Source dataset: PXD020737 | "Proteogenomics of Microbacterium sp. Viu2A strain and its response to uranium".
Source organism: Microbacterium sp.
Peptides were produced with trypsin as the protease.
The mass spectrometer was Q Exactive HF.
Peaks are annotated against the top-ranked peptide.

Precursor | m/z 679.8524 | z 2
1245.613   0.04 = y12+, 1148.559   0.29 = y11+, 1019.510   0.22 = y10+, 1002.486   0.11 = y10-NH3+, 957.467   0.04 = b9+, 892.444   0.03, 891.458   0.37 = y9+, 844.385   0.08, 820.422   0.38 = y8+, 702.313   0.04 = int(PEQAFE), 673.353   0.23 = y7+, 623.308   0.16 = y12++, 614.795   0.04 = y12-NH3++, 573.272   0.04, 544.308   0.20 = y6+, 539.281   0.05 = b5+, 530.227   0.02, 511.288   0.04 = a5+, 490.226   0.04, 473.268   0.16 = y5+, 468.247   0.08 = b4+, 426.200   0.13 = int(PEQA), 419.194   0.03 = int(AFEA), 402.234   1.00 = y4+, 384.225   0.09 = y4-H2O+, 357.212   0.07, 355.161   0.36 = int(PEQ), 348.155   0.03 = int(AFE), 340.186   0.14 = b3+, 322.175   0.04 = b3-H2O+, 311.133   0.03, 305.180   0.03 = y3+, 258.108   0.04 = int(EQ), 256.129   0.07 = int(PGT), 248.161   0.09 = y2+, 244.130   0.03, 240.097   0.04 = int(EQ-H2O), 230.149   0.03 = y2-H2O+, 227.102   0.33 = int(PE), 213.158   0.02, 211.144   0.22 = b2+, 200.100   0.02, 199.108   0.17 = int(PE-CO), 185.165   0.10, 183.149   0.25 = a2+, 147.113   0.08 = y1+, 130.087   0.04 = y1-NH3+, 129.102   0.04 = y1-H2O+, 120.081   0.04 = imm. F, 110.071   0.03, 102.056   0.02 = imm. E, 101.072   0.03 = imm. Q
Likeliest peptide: LPEQAFEAAPGTK
ID confidence: secure, 99%
Formula: C61H95N15O20; Calculated mass: 1357.6878 Da; Error: +1.8 ppm; Matched intensity: 92%; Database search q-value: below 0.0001; Neutral mass: 1357.690 Da; Residues whose order the peaks leave open: none